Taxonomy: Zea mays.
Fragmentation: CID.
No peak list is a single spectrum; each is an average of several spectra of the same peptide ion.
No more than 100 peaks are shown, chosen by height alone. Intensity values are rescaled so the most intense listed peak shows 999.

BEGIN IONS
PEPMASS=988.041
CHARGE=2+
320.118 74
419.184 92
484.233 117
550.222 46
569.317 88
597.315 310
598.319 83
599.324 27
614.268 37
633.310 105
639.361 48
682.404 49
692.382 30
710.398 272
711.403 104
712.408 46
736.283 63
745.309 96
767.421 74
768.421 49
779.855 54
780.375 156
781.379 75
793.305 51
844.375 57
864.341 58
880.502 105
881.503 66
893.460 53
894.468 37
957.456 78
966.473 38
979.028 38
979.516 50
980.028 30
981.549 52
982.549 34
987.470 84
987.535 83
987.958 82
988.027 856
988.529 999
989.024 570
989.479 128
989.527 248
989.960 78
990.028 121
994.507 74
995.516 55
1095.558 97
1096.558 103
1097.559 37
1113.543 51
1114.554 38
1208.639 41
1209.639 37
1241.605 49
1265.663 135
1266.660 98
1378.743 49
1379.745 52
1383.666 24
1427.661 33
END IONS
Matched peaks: 633.31 (y6), 780.38 (y7), 893.46 (y8), 994.51 (y9), 1095.56 (y10), 1208.64 (y11), 1265.66 (y12), 1378.74 (y13), 484.23 (b5), 597.32 (b6), 710.40 (b7), 767.42 (b8), 880.50 (b9), 981.55 (b10), 692.38 (b7-H2O), 569.32 (a6), 682.40 (a7), 979.03 (prec-H2O++), 979.52 (prec-NH3++), 988.03 (prec++), 639.36 (int(PSVEII)), 598.32 (b6 isotope), 599.32 (b6 2nd isotope), 711.40 (b7 isotope), 712.41 (b7 2nd isotope), 768.42 (b8 isotope), 781.38 (y7 isotope), 881.50 (b9 isotope), 894.47 (y8 isotope), 980.03 (prec-NH3++ isotope), 982.55 (b10 isotope), 988.53 (prec++ isotope), 989.02 (prec++ 2nd isotope), 989.53 (prec++ 3rd isotope), 995.52 (y9 isotope), 1096.56 (y10 isotope), 1097.56 (y10 2nd isotope), 1209.64 (y11 isotope), 1266.66 (y12 isotope), 1379.75 (y13 isotope)
Best hit: APSVEIIGLTTIFGNVDTK (prob. 99%)
Modified residues: none | Formula: C89H147N21O29 | Monoisotopic mass: 1974.0674 Da | Share of listed intensity explained: 79% | Bond coverage: 9 of 18 | Order taken from the database: A1-E5, G14-K19